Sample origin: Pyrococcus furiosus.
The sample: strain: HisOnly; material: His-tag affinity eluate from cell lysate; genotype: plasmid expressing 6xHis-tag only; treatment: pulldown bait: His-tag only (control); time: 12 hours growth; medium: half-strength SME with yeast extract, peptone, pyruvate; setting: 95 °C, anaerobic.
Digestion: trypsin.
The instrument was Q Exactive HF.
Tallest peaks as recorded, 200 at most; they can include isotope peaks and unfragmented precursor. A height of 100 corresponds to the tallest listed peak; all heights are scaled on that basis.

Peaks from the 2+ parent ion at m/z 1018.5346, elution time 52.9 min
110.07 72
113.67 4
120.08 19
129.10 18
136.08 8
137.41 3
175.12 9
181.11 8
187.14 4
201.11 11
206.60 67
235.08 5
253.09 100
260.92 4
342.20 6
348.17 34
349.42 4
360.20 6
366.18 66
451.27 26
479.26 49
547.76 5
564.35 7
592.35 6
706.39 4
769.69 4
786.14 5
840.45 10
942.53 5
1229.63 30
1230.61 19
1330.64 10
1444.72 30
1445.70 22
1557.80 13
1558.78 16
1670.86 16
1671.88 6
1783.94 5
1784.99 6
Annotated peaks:
- y1, 175.12
- y3, 451.27
- y6, 840.45
- y9, 1229.63
- y10, 1330.64
- y11, 1444.72
- y12, 1557.80
- y13, 1670.86
- y14, 1783.94
- b2, 253.09
- b3, 366.18
- b4, 479.26
- b5, 592.35
- b6, 706.39
- b2-H2O, 235.08
- b3-H2O, 348.17
- a5, 564.35
- DIL internal, 342.20
- imm. H, 110.07
- imm. F, 120.08
- imm. Y, 136.08
Peptide candidates: {"HDILINTPYEFLEYLR": 0.99}
Theoretical neutral mass: 2035.0415 Da
Bond coverage: 9 of 15
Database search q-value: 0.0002